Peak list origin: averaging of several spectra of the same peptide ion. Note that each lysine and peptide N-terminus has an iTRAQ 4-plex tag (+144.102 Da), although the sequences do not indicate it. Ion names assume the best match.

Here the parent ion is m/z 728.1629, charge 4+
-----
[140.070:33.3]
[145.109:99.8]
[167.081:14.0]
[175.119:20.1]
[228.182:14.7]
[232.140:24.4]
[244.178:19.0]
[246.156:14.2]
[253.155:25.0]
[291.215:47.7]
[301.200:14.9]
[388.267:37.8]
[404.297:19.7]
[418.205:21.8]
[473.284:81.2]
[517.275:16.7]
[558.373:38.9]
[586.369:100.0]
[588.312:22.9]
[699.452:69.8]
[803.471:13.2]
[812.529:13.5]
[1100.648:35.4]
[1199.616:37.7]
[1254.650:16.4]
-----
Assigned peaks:
| m/z | ion |
|---|---|
| 175.119 | y(1) |
| 232.140 | y(2) |
| 418.205 | y(4) |
| 517.275 | y(5) |
| 588.312 | y(6) |
| 1254.650 | y(13) |
| 246.156 | b(1) |
| 473.284 | b(4) |
| 586.369 | b(5) |
| 699.452 | b(6) |
| 812.529 | b(7) |
| 388.267 | a(3) |
| 558.373 | a(5) |
| 145.109 | whole tag |
Likeliest peptide: TLGGILLPSTAQSKPQGGEVVAVGEGR
Estimated confidence: 90%
Formula: C121[13C]6H217N35[15N]2O40
Protein match: 20 kDa chaperonin, chloroplastic (CPN20, O65282)
Protein positions: 80-106
Taxon: Arabidopsis thaliana

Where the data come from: The sample was sourced from Arabidopsis thaliana. Fragmentation was carried out by HCD.